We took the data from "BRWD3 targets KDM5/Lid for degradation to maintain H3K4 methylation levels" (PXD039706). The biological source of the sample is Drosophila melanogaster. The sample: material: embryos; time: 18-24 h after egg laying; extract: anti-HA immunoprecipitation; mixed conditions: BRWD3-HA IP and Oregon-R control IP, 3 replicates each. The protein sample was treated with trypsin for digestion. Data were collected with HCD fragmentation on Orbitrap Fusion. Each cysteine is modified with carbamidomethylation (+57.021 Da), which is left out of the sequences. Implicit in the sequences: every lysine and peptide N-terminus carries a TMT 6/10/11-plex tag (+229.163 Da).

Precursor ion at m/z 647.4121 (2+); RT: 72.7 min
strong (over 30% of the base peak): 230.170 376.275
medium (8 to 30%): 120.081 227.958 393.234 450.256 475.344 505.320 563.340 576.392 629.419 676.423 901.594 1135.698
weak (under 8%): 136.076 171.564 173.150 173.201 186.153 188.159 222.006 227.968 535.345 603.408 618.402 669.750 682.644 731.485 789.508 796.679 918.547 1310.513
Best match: YGLLLEK [98%]
Modifications: only the fixed ones; Theoretical neutral mass: 1292.8110 Da; Mass error: -1.0 ppm; Intensity explained: 64%; Bonds covered: 6 of 6; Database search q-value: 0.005; Protein match: Shattered (shtd, Q9VXV3); Residues: 230-236; Organism: Drosophila melanogaster; Neutral mass: 1292.810 Da; Order not fixed by the main ion series: none
Ions assigned:
136.08 Imm-Y
230.17 intact tag
376.28 y1
393.23 b1
450.26 b2
505.32 y2
535.35 a3
563.34 b3
618.40 y3
676.42 b4
731.49 y4
789.51 b5
901.59 y6
918.55 b6